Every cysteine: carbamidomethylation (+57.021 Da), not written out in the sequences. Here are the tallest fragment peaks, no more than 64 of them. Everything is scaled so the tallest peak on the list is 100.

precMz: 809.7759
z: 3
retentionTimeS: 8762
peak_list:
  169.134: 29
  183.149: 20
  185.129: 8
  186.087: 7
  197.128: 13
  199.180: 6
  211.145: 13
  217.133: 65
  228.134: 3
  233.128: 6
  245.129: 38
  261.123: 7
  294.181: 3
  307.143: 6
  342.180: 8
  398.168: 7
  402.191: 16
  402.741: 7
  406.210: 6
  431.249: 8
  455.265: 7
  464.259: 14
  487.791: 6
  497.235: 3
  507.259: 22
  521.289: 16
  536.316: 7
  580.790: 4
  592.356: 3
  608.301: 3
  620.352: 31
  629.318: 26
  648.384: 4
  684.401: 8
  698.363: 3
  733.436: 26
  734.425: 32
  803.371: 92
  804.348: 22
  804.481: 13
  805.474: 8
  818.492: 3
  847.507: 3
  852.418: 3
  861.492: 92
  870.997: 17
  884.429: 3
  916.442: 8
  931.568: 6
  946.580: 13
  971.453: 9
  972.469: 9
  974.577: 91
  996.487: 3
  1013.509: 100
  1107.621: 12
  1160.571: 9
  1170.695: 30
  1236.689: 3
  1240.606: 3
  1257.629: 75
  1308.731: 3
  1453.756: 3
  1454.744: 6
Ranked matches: {"[Carbamyl]-AIVHGVIAGIPVPFPLPNADVCK": "60%"}
Precursor neutral mass: 2426.306 Da
Assignments: y2 +CK = 307.143, y3 +V = 406.210, y4^2+ +D = 261.123, y7 +PNA = 803.371, y7^2+ = 402.191, y8 +L = 916.442, y9 +P = 1013.509, y9^2+ = 507.259, y10 +F = 1160.571, y10^2+ = 580.790, y11 +P = 1257.629, y11^2+ = 629.318, y13 +PV = 1453.756, b2 +[Carbamyl]-AI = 228.134, b4 +VH = 464.259, b5 +G = 521.289, b6 +V = 620.352, b7 +I = 733.436, b8 +A = 804.481, b8^2+ = 402.741, b9 +G = 861.492, b9^2+ = 431.249, b10 +I = 974.577, b10^2+ = 487.791, b11^2+ +P = 536.316, b12 +V = 1170.695, y9-NH3 = 996.487, y11-NH3 = 1240.606, a6 = 592.356, a10 = 946.580, int. PV-CO = 169.134, int. IP-CO = 183.149, int. IA = 185.129, int. NA = 186.087, int. PV = 197.128, int. IP = 211.145, int. PF-CO = 217.133, int. PF = 245.129, int. PVP = 294.181, int. PFP = 342.180, int. PNAD = 398.168, int. PFPL = 455.265, int. PNADV = 497.235, int. PLPNAD = 608.301

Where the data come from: organism=Nematostella vectensis. Enzyme: trypsin. Fragment spectra were generated by HCD and measured on Q Exactive.